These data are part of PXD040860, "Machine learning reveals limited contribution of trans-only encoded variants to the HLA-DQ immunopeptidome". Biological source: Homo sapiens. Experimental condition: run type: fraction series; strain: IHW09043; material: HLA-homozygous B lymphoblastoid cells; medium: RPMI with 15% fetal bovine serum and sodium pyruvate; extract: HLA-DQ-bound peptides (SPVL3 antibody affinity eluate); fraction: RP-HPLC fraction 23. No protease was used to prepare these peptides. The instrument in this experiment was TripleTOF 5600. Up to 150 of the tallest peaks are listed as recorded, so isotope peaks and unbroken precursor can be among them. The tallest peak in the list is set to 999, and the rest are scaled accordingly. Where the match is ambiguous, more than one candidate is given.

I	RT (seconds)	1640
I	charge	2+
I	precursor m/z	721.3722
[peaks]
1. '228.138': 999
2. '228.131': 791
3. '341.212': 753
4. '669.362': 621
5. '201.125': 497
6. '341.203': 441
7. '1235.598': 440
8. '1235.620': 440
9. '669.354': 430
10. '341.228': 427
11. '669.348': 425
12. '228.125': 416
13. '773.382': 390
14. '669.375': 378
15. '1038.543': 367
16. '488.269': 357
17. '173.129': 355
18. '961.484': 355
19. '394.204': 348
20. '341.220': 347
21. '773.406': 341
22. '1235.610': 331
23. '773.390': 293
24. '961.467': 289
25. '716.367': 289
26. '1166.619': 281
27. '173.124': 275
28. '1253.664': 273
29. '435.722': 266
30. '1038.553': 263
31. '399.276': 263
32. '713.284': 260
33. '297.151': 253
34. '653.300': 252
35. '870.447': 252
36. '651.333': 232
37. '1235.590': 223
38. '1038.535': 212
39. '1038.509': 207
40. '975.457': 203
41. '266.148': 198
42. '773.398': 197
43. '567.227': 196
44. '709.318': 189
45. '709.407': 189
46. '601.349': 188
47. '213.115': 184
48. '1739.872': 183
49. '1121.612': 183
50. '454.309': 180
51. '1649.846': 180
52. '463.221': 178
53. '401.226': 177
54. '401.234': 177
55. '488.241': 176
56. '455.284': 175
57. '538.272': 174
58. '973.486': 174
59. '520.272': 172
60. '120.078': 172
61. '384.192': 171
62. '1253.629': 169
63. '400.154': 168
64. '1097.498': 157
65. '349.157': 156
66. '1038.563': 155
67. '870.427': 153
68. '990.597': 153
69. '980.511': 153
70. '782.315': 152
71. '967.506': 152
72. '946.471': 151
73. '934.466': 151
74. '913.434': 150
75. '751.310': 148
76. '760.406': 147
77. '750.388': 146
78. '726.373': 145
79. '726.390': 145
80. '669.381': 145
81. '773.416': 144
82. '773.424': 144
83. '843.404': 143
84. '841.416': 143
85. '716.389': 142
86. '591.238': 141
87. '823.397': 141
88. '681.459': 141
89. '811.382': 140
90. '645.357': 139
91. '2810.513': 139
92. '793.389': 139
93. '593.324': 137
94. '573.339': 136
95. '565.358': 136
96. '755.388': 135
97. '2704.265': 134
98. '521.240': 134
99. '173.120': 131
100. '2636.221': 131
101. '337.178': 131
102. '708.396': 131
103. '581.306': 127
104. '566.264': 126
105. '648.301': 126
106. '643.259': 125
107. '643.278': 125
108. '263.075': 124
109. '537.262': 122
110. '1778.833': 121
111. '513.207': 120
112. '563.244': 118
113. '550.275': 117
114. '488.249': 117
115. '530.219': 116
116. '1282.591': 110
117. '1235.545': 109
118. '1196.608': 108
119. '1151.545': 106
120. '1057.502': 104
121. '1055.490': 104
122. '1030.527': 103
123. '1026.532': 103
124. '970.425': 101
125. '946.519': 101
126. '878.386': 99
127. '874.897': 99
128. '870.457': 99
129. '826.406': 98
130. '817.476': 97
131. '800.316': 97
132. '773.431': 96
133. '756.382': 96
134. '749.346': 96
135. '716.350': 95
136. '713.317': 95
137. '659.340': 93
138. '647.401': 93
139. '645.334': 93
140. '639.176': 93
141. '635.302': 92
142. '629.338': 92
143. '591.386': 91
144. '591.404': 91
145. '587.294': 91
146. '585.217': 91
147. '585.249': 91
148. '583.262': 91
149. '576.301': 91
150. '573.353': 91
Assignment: INIIM[+15.9949]DGPPAQSLG, very strong, 99%
Modifications: oxidation on M5 | Precursor mass error: +1.1 ppm | Explained intensity: 18% | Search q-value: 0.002 | Measured neutral mass: 1440.730 Da | Order not fixed by the main ion series: I1-N2, L13-G14
Annotated peaks: 669.354 (y7) | 726.373 (y8) | 841.416 (y9) | 228.131 (b2) | 341.220 (b3) | 454.309 (b4) | 601.349 (b5) | 716.367 (b6) | 773.390 (b7) | 870.447 (b8) | 967.506 (b9) | 1038.535 (b10) | 1166.619 (b11) | 1253.629 (b12) | 651.333 (y7-H2O) | 708.396 (y8-H2O) | 823.397 (y9-H2O) | 970.425 (y10-H2O) | 1196.608 (y12-H2O) | 755.388 (b7-H2O) | 756.382 (b7-NH3) | 1235.610 (b12-H2O) | 573.353 (a5)